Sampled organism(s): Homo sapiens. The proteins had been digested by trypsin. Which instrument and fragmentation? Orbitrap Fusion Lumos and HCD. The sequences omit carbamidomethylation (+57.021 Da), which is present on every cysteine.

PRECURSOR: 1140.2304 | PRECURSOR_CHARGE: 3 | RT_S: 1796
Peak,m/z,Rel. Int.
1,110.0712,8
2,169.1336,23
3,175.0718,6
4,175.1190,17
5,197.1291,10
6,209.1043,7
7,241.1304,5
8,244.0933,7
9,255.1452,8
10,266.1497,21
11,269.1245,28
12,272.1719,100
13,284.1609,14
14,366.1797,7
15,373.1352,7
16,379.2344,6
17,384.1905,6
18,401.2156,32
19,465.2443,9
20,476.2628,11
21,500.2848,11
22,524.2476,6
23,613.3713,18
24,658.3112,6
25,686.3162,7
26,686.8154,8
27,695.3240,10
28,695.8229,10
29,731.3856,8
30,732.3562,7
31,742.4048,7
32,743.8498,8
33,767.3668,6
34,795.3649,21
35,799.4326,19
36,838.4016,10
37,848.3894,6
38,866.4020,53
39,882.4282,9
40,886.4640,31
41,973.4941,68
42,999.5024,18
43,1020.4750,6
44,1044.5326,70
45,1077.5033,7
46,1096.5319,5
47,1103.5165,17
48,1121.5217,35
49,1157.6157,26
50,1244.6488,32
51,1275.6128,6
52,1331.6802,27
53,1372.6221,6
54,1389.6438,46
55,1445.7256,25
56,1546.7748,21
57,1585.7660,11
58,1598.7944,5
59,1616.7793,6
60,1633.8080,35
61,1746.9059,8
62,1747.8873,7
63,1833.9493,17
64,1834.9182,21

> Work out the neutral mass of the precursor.
Taking the proton mass 1.00728 off the m/z and then multiplying by 3 gives 3417.669 Da.

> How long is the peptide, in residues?
Peptide length = 35 residues.

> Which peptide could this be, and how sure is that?
SSSEPAVHAPGTPGNPVSLSTNSSLASSGELVEPR
Confidence: very strong, 99%

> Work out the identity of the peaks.
imm(H) = 110.0712, int(PV-CO) = 169.1336, b(2) = 175.0718, y(1) = 175.1190, int(PV) = 197.1291, int(HA) = 209.1043, b(3)-H2O = 244.0933, y(2)-NH3 = 255.1452, int(PVS-H2O) = 266.1497, int(PGN) = 269.1245, y(2) = 272.1719, int(PVS) = 284.1609, int(PGNP) = 366.1797, b(4)-H2O = 373.1352, y(3)-NH3 = 384.1905, y(3) = 401.2156, int(PGNPV) = 465.2443, int(PAVHA) = 476.2628, y(4) = 500.2848, int(PGTPGN) = 524.2476, y(5) = 613.3713, b(7) = 658.3112, b(15)-H2O++ = 686.3162, b(15)-NH3++ = 686.8154, b(15)++ = 695.3240, b(15)++ M+1 = 695.8229, y(6) = 742.4048, b(16)++ = 743.8498, a(8) = 767.3668, b(8) = 795.3649, y(7) = 799.4326, a(9) = 838.4016, b(9)-H2O = 848.3894, b(9) = 866.4020, y(8) = 886.4640, y(9) = 973.4941, b(11) = 1020.4750, y(10) = 1044.5326, b(12)-H2O = 1103.5165, b(12) = 1121.5217, y(11) = 1157.6157, y(12) = 1244.6488, y(13) = 1331.6802, b(15)-NH3 = 1372.6221, b(15) = 1389.6438, y(14) = 1445.7256, y(15) = 1546.7748, b(17) = 1585.7660, y(16)-NH3 = 1616.7793, y(16) = 1633.8080, y(17) = 1746.9059

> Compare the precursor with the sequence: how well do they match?
The calculated value is m/z 1140.2289, and the resulting error is +1.3 ppm.

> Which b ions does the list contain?
b2, b7, b8, b9, b11, b12, b15, b16 and b17.

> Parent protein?
MICAL-like protein 1 (MICALL1, Q8N3F8), residues 536 to 570.